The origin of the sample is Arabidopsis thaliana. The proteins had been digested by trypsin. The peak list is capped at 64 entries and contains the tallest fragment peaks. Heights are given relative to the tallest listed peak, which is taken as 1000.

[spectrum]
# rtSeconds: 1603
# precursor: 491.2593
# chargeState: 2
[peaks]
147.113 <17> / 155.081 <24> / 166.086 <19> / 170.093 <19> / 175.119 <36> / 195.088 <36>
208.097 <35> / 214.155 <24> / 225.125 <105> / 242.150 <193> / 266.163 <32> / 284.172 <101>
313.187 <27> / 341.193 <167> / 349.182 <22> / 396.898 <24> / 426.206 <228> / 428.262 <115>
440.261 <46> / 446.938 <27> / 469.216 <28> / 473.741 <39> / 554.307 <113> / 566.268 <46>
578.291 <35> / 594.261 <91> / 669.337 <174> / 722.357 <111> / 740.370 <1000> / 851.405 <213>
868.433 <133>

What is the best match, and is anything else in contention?
IQADNVGHK, probability 99%

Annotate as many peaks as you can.
147.113 = y1, 195.088 = int(GH), 214.155 = a2, 225.125 = b2-NH3, 242.150 = b2, 266.163 = y2-H2O, 284.172 = y2, 313.187 = b3, 341.193 = y3, 426.206 = y8-NH3^2, 440.261 = y4, 554.307 = y5, 669.337 = y6, 722.357 = y7-H2O, 740.370 = y7, 851.405 = y8-NH3, 868.433 = y8

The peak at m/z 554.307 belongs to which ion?
At m/z 554.307 the ion is y5, which denotes the last 5 residues (NVGHK), charge 1+.

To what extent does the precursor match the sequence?
m/z (calc) = 491.2592; error = +0.1 ppm.

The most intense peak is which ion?
The m/z 740.370 peak is y7, meaning the last 7 residues (ADNVGHK), charge 1+.